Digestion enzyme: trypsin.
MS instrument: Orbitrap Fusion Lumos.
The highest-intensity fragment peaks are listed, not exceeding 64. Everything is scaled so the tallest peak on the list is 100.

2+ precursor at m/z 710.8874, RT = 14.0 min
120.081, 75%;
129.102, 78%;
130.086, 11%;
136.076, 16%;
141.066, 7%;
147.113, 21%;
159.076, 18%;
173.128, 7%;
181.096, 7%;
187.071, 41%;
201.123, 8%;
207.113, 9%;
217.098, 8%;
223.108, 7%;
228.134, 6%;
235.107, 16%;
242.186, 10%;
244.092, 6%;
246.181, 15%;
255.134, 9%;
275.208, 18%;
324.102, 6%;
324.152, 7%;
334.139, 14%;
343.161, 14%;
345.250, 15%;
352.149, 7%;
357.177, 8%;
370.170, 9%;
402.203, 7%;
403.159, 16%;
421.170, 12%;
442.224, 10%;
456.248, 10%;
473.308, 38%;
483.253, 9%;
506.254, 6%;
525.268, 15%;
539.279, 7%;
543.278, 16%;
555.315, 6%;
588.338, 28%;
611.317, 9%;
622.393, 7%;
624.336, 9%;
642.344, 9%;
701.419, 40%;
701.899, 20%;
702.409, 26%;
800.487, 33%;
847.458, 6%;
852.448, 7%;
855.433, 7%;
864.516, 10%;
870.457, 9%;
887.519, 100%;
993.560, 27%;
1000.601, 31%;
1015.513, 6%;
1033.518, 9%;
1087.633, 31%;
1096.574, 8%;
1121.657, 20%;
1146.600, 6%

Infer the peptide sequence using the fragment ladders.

Given a precursor m/z of 710.8874 and a charge of 2+, the neutral mass equals 1419.760 Da.

Reading the y ions from the C-terminus, with water plus a proton (19.018) as the start:
y1 147.113: +128.095 = K
y2 246.181: +99.068 = V
y3 345.250: +99.069 = V
y? 473.308: +128.058 = maybe Q, or A + G; order not shown
y? 588.338: +115.030 = D
y? 701.419: +113.081 = L/I
y? 800.487: +99.068 = V
y? 887.519: +87.032 = S
y? 1000.601: +113.082 = L/I
y? 1087.633: +87.032 = S
What is left from the last y ion to MH+: 333.13 = maybe F + W, or M(+15.99) + W; order not shown

We read the b series from the N-terminus, starting from a proton (1.007):
b? 187.071: +186.064 = maybe W, or A + D, or E + G; order not shown
b? 334.139: +147.068 = F
b? 421.170: +87.031 = S

Reading, N- to C-terminus: <186.064>FSLSVLD<128.058>VVK (unresolved stretches are given as masses). I and L are not distinguished.

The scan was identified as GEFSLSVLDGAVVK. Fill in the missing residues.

186.064: GE, 186.064 by calculation
128.058: GA, 128.059 by calculation
The peptide's calculated mass is 1419.761 Da.

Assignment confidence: near certain, 99%
Interpreted peaks: imm F 120.08, y1-H2O 129.10, y1-NH3 130.09, y1 147.11, a2 159.08, internal-SL-CO 173.13, b2 187.07, internal-SL 201.12, internal-FS-CO 207.11, internal-FS-H2O 217.10, internal-GAV 228.13, internal-FS 235.11, internal-DGA 244.09, y2 246.18, b3 334.14, internal-DGAV 343.16, y3 345.25, internal-LDGA 357.18, b4-H2O 403.16, b4 421.17, y5 473.31, y6 588.34, y7 701.42, y8 800.49, y9 887.52, y10 1000.60, y11 1087.63